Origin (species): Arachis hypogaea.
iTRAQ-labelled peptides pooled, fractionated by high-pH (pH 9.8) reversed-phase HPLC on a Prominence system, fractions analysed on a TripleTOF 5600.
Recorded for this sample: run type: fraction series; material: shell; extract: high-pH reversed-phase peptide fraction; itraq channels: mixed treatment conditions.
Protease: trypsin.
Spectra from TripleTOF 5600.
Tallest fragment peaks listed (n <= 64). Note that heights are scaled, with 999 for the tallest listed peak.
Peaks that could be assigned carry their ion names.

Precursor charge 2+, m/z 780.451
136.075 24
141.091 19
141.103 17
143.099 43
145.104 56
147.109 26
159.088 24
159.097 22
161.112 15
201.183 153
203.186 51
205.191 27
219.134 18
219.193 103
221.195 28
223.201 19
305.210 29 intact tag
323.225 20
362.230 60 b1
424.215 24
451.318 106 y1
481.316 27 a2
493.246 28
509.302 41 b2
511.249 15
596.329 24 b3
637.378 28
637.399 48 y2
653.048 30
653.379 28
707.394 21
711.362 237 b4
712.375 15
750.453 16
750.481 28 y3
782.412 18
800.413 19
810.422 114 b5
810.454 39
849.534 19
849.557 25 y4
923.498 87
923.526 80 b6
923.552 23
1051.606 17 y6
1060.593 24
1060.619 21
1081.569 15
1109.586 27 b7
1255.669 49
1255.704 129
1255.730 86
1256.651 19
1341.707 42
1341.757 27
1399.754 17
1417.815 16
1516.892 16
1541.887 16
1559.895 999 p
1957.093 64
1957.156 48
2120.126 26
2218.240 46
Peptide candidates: {"[+304.2054]-GFSDVLWK[+304.2054]": "99%"}
Molecular formula: C60[13C]14H114N16[15N]2O18
Intensity explained: 52%
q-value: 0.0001
Observed mass: 1558.887 Da
Order taken from the database: none